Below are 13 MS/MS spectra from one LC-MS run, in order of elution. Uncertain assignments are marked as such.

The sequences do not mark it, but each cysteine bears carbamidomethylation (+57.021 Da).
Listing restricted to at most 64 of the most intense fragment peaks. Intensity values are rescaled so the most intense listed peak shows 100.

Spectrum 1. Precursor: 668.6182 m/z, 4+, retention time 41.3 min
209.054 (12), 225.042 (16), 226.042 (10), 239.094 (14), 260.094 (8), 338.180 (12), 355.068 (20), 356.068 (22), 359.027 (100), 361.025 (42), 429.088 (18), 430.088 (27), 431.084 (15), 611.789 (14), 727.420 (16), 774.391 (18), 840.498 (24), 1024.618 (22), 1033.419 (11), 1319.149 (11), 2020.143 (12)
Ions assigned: 338.180 is b3+ | 611.789 is b12-H2O++ | 727.420 is y7+ | 840.498 is y8+ | 1024.618 is y10+
Proposed sequence: TVHASPNTHHASPPLVAIIGRPNVGK picked at isotope +1 60%; else something else 40%

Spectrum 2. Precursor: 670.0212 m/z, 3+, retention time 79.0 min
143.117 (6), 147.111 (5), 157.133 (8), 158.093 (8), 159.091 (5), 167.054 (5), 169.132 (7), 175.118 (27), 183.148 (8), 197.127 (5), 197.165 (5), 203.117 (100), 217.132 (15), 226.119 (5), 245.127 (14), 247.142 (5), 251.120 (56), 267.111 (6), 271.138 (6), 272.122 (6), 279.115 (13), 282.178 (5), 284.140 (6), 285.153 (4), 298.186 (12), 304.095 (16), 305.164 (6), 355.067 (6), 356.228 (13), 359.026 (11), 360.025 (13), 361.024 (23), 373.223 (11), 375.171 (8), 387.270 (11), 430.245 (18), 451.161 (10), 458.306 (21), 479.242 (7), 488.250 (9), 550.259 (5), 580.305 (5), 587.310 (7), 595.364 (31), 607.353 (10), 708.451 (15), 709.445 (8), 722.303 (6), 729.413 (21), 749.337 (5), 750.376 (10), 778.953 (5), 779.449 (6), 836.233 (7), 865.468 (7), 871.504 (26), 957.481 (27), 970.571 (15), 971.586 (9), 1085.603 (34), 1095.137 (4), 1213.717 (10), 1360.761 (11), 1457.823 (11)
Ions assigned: 158.093 is y1-NH3+ | 169.132 is internal-VP-CO | 175.118 is y1+ | 197.127 is internal-VP | 217.132 is internal-PF-CO | 245.127 is internal-PF | 251.120 is a2+ | 272.122 is internal-GDV | 279.115 is b2+ | 298.186 is y5++ | 304.095 is internal-MGD | 373.223 is internal-PFK | 387.270 is y3+ | 451.161 is b4+ | 458.306 is y4+ | 488.250 is internal-PFKD | 595.364 is y5+ | 607.353 is y10++ | 708.451 is y6+ | 729.413 is y12++ | 750.376 is internal-PFKDVY | 778.953 is y13++ | 779.449 is y13++ isotope | 871.504 is y7+ | 970.571 is y8+ | 1085.603 is y9+ | 1360.761 is y11+ | 1457.823 is y12+
Proposed sequence: FMGDVPFKDVYIHALVR picked at isotope +1 99%
Calculated monoisotopic mass: 2006.0448 Da
Share of listed intensity explained: 53%
Order not shown by the fragments: F1-M2, G3-D4, L15-V16

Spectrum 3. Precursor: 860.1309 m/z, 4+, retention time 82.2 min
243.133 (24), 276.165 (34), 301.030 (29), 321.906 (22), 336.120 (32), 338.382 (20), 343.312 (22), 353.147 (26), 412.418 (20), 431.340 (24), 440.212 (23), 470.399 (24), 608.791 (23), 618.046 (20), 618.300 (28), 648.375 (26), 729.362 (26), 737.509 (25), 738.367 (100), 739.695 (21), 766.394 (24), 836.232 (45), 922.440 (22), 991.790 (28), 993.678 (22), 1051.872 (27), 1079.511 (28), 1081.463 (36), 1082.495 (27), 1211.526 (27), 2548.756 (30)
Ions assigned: 276.165 is y2+ | 336.120 is b3+ | 1081.463 is y8+
Proposed sequence: GYDQPLNDLHNQFHAFDDNLCCVEKETR picked at isotope +2 55%; else something else 45%

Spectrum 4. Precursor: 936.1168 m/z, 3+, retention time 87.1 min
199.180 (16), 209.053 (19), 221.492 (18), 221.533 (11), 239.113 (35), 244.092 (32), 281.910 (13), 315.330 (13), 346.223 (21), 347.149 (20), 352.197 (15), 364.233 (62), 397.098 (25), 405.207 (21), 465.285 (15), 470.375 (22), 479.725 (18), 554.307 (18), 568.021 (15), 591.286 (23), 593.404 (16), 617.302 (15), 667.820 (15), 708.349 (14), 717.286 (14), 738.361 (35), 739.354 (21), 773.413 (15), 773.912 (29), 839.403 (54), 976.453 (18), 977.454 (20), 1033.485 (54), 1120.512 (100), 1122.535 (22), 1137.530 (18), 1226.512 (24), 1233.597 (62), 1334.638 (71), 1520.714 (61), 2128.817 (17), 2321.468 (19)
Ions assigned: 199.180 is a2+ | 239.113 is internal-HT | 244.092 is internal-NE | 346.223 is b3-H2O+ | 352.197 is internal-LHT | 364.233 is b3+ | 405.207 is y3+ | 465.285 is b4+ | 479.725 is y7-H2O++ | 591.286 is y4+ | 617.302 is y10++ | 667.820 is y11++ | 738.361 is y5+ | 839.403 is y6+ | 976.453 is y7+ | 977.454 is y7+ isotope | 1033.485 is y8+ | 1120.512 is y9+ | 1233.597 is y10+ | 1334.638 is y11+ | 1520.714 is y12+
Proposed sequence: LLHTLM(ox)NESMVWTLSGHTFWTER picked at isotope +1 65%; else LLHTLMNESM(ox)VWTLSGHTFWTER picked at isotope +1 30%
Positional isomers that this scan does not fully resolve.

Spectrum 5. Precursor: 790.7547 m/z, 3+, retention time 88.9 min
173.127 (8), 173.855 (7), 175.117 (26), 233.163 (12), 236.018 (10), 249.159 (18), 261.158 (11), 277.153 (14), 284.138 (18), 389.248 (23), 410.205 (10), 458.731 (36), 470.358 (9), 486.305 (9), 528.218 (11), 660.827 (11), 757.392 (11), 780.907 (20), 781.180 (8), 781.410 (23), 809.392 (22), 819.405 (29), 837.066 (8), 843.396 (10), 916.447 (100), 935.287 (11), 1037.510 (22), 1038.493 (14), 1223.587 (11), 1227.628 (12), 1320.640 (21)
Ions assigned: 175.117 is y1+ | 233.163 is internal-IF-CO | 249.159 is internal-YI-CO | 261.158 is internal-IF | 277.153 is internal-YI | 389.248 is y3+ | 410.205 is y7++ | 458.731 is y8++ | 819.405 is y7+ | 916.447 is y8+ | 1227.628 is b10+
Proposed sequence: KKFEDGVYIFILPPSMDTLR picked at isotope +1 90%
Calculated monoisotopic mass: 2368.2501 Da
Share of listed intensity explained: 52%
Order not shown by the fragments: K1-F10, P14-D17, T18-L19

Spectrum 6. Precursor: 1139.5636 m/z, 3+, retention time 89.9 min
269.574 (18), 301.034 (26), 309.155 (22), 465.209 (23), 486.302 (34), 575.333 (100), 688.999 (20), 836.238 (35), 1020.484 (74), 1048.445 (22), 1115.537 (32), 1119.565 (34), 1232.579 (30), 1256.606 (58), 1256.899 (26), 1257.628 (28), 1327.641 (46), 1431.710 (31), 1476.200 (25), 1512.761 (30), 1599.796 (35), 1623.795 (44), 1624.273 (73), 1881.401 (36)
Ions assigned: 309.155 is internal-PPN | 575.333 is y4+ | 1020.484 is y8+ | 1119.565 is y9+ | 1256.606 is y10+ | 1327.641 is y11+ | 1599.796 is b16-H2O+ | 1623.795 is y30++
Proposed sequence: APPNSSPASTLDTHLQSAQALAHVGSWDWTIR picked at isotope +2 55%; else something else 45%

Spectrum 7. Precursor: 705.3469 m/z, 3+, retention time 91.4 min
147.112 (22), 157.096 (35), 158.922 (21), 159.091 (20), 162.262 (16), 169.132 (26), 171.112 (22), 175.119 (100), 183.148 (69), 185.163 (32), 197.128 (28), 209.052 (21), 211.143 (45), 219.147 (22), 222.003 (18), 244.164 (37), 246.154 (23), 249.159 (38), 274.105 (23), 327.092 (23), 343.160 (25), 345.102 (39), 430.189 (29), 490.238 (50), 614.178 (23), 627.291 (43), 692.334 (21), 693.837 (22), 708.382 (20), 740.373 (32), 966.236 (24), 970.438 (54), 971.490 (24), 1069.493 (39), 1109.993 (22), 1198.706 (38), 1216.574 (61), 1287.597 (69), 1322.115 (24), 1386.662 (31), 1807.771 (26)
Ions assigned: 157.096 is b2+ | 175.119 is y1+ | 343.160 is internal-DGGI | 345.102 is internal-DDGG | 490.238 is y4+ | 627.291 is y5+ | 693.837 is y12++ | 740.373 is y6+ | 970.438 is y8+ | 1069.493 is y9+ | 1216.574 is y10+ | 1287.597 is y11+ | 1386.662 is y12+
Proposed sequence: VGIDDGGIVAFVDDLHNSNR picked at isotope +1 99%
Calculated monoisotopic mass: 2112.0236 Da
Share of listed intensity explained: 44%
Order not shown by the fragments: V1-G2, I3-I8, N17-N19

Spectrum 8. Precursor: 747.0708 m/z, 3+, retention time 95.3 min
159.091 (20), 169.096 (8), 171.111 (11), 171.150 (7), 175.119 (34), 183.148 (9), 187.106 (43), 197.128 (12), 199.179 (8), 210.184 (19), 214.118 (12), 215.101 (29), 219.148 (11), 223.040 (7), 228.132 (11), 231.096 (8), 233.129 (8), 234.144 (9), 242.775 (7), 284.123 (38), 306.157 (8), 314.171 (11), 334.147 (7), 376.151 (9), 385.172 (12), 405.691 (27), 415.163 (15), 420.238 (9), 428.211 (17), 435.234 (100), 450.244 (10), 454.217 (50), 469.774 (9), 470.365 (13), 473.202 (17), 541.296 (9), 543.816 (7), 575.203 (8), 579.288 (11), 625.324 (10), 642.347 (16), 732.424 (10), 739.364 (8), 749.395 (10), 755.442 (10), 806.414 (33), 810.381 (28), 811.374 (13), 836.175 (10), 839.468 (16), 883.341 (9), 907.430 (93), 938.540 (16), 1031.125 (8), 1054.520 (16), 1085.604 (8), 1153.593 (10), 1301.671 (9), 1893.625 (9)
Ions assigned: 175.119 is y1+ | 420.238 is b8++ | 450.244 is y4+ | 469.774 is b9++ | 579.288 is y5+ | 749.395 is y7+ | 806.414 is y8+ | 839.468 is b8+ | 938.540 is b9+ | 1054.520 is y10+ | 1085.604 is b10+ | 1153.593 is y11+
Proposed sequence: SRLPLSGQVFVFTGGLEAFGR picked at isotope +1 90%
Calculated monoisotopic mass: 2237.1957 Da
Share of listed intensity explained: 18%
Order not shown by the fragments: S1-Q8, F12-T13, G15-L16, A18-G20

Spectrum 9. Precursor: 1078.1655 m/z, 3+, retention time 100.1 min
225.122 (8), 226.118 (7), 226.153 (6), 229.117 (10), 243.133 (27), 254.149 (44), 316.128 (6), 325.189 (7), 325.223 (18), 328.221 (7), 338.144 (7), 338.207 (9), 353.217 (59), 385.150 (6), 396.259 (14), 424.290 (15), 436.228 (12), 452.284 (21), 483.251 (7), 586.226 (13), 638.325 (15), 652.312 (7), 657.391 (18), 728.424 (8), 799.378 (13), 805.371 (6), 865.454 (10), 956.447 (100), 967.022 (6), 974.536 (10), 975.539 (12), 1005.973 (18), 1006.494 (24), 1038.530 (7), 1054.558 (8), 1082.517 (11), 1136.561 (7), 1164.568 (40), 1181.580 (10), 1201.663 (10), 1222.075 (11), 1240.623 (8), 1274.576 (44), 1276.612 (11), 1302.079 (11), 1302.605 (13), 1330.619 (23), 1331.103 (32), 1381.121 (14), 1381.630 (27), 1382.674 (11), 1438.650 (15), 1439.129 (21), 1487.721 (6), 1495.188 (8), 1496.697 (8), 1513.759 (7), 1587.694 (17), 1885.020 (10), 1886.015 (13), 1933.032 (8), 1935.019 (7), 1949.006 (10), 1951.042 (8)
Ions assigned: 225.122 is b2-H2O+ | 229.117 is internal-LD | 243.133 is b2+ | 328.221 is a3+ | 338.207 is b3-H2O+ | 436.228 is y4+ | 638.325 is internal-PARPTD | 652.312 is y6+ | 799.378 is y7+ | 956.447 is y18++ | 1005.973 is y19++ | 1164.568 is y22++ | 1222.075 is y23++ | 1274.576 is y12+ | 1302.079 is y24++ | 1302.605 is b12-H2O+ | 1330.619 is y25++ | 1381.121 is y26++ | 1381.630 is y26++ isotope | 1438.650 is y27++ | 1495.188 is y28++ | 1587.694 is y15+
Proposed sequence: ELLDTGCDGIFVPARPTDGFAAEFSEGGFR picked at isotope +1 90%
Calculated monoisotopic mass: 3230.4979 Da
Share of listed intensity explained: 45%
Order not shown by the fragments: E1-L2, G9-F11, P13-R15, P16-D18, G19-E23, S25-E26, G27-R30

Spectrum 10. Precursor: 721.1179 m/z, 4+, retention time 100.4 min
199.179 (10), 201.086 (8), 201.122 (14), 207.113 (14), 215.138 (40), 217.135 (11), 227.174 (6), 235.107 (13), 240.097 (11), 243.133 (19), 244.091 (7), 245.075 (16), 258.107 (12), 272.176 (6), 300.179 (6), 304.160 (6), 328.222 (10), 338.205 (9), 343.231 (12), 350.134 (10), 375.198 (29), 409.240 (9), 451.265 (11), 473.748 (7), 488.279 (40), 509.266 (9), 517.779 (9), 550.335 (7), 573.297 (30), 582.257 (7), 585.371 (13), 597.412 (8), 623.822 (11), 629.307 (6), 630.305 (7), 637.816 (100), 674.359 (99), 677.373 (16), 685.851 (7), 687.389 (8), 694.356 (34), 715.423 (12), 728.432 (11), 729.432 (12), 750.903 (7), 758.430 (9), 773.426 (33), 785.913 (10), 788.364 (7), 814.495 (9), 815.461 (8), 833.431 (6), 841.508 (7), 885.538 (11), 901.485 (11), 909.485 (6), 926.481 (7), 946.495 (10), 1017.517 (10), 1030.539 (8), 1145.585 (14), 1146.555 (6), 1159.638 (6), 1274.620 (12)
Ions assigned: 199.179 is internal-LL-CO | 201.086 is internal-AE | 201.122 is b2+ | 207.113 is internal-SF-CO | 215.138 is internal-EI-CO | 217.135 is b4-H2O++ | 227.174 is internal-LL | 235.107 is internal-SF | 240.097 is internal-QE-H2O | 243.133 is internal-EI | 245.075 is internal-DE | 258.107 is internal-QE | 304.160 is y2+ | 350.134 is internal-SFD | 375.198 is y3+ | 451.265 is b4+ | 473.748 is b9++ | 488.279 is y4+ | 509.266 is b10++ | 550.335 is b5+ | 573.297 is b11++ | 629.307 is b12-NH3++ | 637.816 is b12++ | 674.359 is y5+ | 685.851 is b13-NH3++ | 687.389 is b6+ | 694.356 is b13++ | 750.903 is b14++ | 758.430 is b7+ | 773.426 is y6+ | 785.913 is b15-NH3++ | 815.461 is b8+ | 901.485 is y7+ | 946.495 is b9+ | 1017.517 is b10+ | 1030.539 is y8+ | 1145.585 is b11+ | 1274.620 is b12+
Proposed sequence: SLLHVHAGMAQEILSFDEQVWLAER picked at isotope +2 99%
Calculated monoisotopic mass: 2878.4436 Da
Share of listed intensity explained: 75%
Order not shown by the fragments: S1-L2, L3-H4, S15-D17, E24-R25

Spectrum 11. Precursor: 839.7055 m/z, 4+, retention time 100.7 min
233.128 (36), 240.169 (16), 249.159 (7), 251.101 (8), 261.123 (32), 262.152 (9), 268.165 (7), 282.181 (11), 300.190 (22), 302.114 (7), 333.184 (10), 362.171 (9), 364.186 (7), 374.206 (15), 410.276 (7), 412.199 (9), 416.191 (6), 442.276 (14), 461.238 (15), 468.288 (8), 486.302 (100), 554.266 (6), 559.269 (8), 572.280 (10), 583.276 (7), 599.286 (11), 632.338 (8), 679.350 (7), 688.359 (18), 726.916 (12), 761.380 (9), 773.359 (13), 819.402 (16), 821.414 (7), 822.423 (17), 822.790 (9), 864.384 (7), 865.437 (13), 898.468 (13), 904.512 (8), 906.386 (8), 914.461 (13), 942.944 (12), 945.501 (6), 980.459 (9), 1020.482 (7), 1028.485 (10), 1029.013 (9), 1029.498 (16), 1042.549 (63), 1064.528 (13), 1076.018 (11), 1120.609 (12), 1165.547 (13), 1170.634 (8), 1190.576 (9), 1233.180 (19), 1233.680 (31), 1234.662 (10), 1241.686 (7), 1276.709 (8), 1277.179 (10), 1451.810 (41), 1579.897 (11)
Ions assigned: 282.181 is b3-H2O+ | 300.190 is b3+ | 333.184 is y3+ | 362.171 is internal-FVD | 364.186 is internal-YLS | 374.206 is internal-PYL | 410.276 is internal-KPLA | 412.199 is internal-PQW | 461.238 is internal-PYLS | 632.338 is y6+ | 761.380 is y7+ | 773.359 is internal-PQWFVD | 904.512 is y17++ | 945.501 is y9+ | 1042.549 is y10+ | 1120.609 is y20++ | 1170.634 is y11+ | 1233.180 is y22++ | 1233.680 is y22++ isotope | 1241.686 is y12+ | 1276.709 is y23++ | 1451.810 is y14+ | 1579.897 is y15+
Proposed sequence: TVVEPYLSPQWFVDIKPLAKPAIEAVETGR picked at isotope +2 85%; else something else 15%
Calculated monoisotopic mass: 3352.8071 Da
Share of listed intensity explained: 38%
Order not shown by the fragments: T1-V3, E4-L7, P9-Q10, W11-V13, D14-I15, P17-L18, A22-I23, A25-E27, T28-R30

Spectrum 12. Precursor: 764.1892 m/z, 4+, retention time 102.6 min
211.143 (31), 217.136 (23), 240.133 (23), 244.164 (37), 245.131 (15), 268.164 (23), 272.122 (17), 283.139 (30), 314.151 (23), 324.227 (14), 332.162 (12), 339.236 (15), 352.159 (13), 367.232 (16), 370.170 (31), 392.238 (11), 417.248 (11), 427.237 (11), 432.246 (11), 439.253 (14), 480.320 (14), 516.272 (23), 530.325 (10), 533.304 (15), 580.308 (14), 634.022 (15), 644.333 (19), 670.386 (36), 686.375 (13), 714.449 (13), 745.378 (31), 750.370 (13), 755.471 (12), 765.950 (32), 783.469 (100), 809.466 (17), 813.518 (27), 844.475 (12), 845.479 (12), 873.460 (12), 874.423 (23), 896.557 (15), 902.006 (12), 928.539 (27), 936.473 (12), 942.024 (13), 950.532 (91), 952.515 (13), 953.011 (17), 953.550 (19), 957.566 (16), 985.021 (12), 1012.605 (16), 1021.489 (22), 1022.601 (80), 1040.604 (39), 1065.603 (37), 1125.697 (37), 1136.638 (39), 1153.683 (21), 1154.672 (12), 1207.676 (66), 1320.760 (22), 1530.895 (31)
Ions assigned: 211.143 is internal-LP | 268.164 is internal-LPG | 283.139 is internal-PGQ | 324.227 is internal-PLI | 352.159 is internal-HDV | 370.170 is internal-PGQS | 392.238 is b7++ | 417.248 is y3+ | 530.325 is y4+ | 533.304 is y9++ | 580.308 is internal-PGQSPL | 634.022 is y18+++ | 670.386 is b6+ | 714.449 is y6+ | 755.471 is a7+ | 765.950 is y14++ | 783.469 is b7+ | 809.466 is y15++ | 813.518 is y7+ | 896.557 is b8+ | 902.006 is y17++ | 928.539 is y8+ | 942.024 is y18-NH3++ | 950.532 is y18++ | 1012.605 is a10+ | 1022.601 is b10-H2O+ | 1040.604 is b10+ | 1065.603 is y9+ | 1125.697 is a11+ | 1136.638 is y10+ | 1153.683 is b11+ | 1207.676 is y11+ | 1320.760 is y12+ | 1530.895 is y14+
Proposed sequence: LREISALLGSLPGQSPLIAAHDVALLIER picked at isotope +1 99%
Calculated monoisotopic mass: 3051.7445 Da
Share of listed intensity explained: 66%
Order not shown by the fragments: L1-A6, G9-S10, G13-Q14, P16-L17, A24-L25, I27-R29

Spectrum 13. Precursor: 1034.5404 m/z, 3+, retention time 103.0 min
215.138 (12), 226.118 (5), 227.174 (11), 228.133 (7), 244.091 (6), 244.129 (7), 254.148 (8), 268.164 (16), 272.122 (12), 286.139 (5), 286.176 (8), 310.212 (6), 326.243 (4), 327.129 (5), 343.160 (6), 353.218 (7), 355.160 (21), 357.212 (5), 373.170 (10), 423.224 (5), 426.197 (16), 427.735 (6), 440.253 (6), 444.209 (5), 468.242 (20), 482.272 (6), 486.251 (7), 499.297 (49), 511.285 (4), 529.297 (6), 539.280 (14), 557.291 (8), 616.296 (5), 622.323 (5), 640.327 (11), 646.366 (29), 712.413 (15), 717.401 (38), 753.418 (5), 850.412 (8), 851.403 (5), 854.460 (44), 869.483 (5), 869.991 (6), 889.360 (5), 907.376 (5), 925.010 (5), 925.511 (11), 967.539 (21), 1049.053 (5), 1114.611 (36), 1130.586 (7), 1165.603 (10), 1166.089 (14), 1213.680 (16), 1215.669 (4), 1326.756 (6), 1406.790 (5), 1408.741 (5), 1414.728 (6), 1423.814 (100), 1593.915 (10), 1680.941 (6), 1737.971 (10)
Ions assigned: 215.138 is internal-TI | 228.133 is internal-LN | 244.091 is internal-DQ | 268.164 is b3-H2O+ | 272.122 is internal-N(deam)GV | 286.139 is internal-IN(deam)G | 286.176 is b3+ | 310.212 is internal-PLV | 373.170 is internal-N(deam)GVT | 427.735 is y7++ | 482.272 is y4-NH3+ | 499.297 is y4+ | 529.297 is a6+ | 539.280 is b6-H2O+ | 557.291 is b6+ | 640.327 is b7-H2O+ | 646.366 is y5+ | 712.413 is y12++ | 717.401 is y6+ | 753.418 is b8-H2O+ | 854.460 is y7+ | 869.483 is y16++ | 869.991 is y16++ isotope | 925.010 is y17-NH3++ | 925.511 is y17-NH3++ isotope | 967.539 is y8+ | 1114.611 is y9+ | 1165.603 is y21++ | 1213.680 is y10+ | 1326.756 is y11+ | 1406.790 is y12-NH3+ | 1423.814 is y12+ | 1593.915 is y14+ | 1680.941 is y15+ | 1737.971 is y16+
Proposed sequence: ATIN(deam)GVTIAYDDQGSGLPLVFLHAFPLNR picked at isotope +1 90%
Calculated monoisotopic mass: 3099.6029 Da
Share of listed intensity explained: 72%
Order not shown by the fragments: A1-I3, N4-V6, T7-I8, A9-Q13, G16-L17, P26-R29

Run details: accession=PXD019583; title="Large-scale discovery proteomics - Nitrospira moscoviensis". The sample comes from Nitrospira moscoviensis. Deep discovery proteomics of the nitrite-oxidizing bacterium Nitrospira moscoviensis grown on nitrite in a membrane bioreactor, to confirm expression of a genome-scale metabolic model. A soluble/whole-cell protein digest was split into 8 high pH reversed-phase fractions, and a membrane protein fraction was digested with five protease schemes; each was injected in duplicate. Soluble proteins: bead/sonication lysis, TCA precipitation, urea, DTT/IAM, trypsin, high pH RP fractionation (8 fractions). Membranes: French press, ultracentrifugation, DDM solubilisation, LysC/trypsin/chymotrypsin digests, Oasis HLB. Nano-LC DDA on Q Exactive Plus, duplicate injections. Recorded for this sample: run type: fraction series; strain: M-1; genome: NZ_CP011801.1; material: cells; medium: NOB mineral salts medium with nitrite; setting: membrane bioreactor, steady state; extract: soluble protein fraction, high pH reversed-phase fractionated; fraction: high pH fraction 8. Proteins were proteolysed with trypsin.